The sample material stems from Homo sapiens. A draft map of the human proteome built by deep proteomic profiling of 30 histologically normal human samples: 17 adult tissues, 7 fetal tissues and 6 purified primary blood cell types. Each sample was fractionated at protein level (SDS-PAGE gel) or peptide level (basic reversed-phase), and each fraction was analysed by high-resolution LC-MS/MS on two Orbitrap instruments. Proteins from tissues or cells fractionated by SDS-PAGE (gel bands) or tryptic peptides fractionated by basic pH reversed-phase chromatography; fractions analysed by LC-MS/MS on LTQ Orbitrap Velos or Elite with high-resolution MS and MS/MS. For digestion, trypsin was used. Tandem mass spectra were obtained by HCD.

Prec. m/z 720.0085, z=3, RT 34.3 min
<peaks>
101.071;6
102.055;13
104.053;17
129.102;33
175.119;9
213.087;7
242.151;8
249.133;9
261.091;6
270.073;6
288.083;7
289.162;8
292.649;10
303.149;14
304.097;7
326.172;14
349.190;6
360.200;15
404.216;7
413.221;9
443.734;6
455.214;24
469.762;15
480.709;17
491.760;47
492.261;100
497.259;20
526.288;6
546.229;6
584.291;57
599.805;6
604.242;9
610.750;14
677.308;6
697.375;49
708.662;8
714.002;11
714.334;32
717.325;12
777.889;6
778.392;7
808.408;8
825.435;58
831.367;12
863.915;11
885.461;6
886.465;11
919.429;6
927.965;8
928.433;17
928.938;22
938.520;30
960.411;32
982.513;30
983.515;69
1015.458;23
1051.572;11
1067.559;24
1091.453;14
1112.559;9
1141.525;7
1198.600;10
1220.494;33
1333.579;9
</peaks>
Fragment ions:
101.071,immonium Q
102.055,immonium E
104.053,immonium M
175.119,y1
242.151,int(IQ)
249.133,y4^2+
261.091,int(ME)
289.162,y2
292.649,y5^2+
303.149,b2
349.190,y6^2+
360.200,y3
404.216,y7-H2O^2+
413.221,y7^2+
469.762,y8^2+
480.709,b8^2+
497.259,y4
546.229,b9^2+
584.291,y5
599.805,y10^2+
604.242,b5
610.750,b10^2+
697.375,y6
714.002,p-H2O^3+
714.334,p-NH3^3+
717.325,b6
777.889,y13^2+
778.392,y13^2+ isotope
808.408,y7-NH3
825.435,y7
831.367,b7
863.915,y15^2+
919.429,y16-H2O^2+
928.433,y16^2+
928.938,y16^2+ isotope
938.520,y8
960.411,b8
1067.559,y9
1091.453,b9
1198.600,y10
1220.494,b10
1333.579,b11
Candidates, best first:
1. (carb)-KMEGDLNEMEIQLSHANR	confident, 99%
Chemical formula: C87H144N28O32S2
Theoretical neutral mass: 2156.9943 Da
Precursor mass error: +4.3 ppm
Bond coverage: 15 of 17
Observed mass: 2157.004 Da